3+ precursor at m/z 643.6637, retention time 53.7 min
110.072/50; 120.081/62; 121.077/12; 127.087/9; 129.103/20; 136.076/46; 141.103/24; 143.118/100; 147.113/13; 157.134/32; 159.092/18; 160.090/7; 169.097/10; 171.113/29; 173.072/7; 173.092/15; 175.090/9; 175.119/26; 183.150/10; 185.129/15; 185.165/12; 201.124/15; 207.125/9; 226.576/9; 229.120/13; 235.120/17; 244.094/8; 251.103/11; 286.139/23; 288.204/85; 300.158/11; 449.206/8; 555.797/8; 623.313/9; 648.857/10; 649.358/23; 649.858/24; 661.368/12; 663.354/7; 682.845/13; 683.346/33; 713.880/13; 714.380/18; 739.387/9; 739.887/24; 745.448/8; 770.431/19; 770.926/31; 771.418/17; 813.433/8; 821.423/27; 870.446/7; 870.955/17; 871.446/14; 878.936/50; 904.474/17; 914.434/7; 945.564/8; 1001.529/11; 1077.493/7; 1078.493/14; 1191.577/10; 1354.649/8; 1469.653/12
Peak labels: 175.119 [y1], 185.129 [b2], 300.158 [b3], 157.134 [a2], 110.072 [Imm-H], 120.081 [Imm-F]
Likeliest peptide: ALDLFEDDQSTAVVLHR (60%); or something unlisted (40%)
Neutral mass: 1927.969 Da

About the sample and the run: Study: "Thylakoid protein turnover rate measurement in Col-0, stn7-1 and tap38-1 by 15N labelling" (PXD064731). Sample origin: Arabidopsis thaliana. Recorded for this sample: strain: Col-0; genotype: wild type; treatment: 15N metabolic labelling. Proteolytic enzyme: trypsin. Instrument: Orbitrap Exploris 240 (fragmentation by HCD).